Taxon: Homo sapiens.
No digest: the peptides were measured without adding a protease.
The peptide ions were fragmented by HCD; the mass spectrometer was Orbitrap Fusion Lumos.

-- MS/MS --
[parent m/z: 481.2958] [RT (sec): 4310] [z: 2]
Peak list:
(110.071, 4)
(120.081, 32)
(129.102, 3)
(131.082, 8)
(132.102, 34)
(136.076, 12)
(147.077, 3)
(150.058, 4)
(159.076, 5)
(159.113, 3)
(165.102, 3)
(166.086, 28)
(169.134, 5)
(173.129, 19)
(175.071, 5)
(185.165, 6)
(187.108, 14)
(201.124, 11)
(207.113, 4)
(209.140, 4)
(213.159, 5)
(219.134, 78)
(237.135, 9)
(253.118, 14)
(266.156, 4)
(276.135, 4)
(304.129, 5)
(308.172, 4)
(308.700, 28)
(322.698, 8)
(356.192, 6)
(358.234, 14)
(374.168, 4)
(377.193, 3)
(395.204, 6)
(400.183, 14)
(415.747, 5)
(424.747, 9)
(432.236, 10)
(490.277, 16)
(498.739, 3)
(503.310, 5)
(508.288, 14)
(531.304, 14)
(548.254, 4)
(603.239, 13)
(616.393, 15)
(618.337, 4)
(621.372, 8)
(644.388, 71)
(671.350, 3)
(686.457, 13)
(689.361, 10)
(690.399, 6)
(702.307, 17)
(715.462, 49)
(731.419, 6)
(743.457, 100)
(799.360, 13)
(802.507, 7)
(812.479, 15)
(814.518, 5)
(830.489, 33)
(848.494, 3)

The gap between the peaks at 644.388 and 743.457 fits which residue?
For a gap of 99.069, the match is valine (V), with residue mass 99.068.

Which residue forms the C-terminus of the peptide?
Residue: leucine or isoleucine (L/I).

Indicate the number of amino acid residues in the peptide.
Peptide length = 8 residues.

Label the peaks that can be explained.
120.081	Imm-F
132.102	y1+
159.113	int VS-CO
185.165	int VL-CO
187.108	int VS
201.124	y2-H2O+
213.159	int VL
219.134	y2+
266.156	b4++
276.135	b2+
322.698	b5++
415.747	b7++
432.236	b3+
503.310	a4+
531.304	b4+
616.393	a5+
644.388	b5+
686.457	y6+
715.462	a6+
743.457	b6+
812.479	b7-H2O+
814.518	y7+
830.489	b7+

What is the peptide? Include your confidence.
1) FQRVLVSL (confidence 99%)

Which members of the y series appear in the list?
y1, y2, y6 and y7.

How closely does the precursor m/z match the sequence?
The error is +1.4 ppm relative to the theoretical m/z of 481.2951.

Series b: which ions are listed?
b2, b3, b4, b5, b6 and b7.

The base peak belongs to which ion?
At m/z 743.457 the ion is b6+, which denotes the first 6 residues (FQRVLV), charge 1+.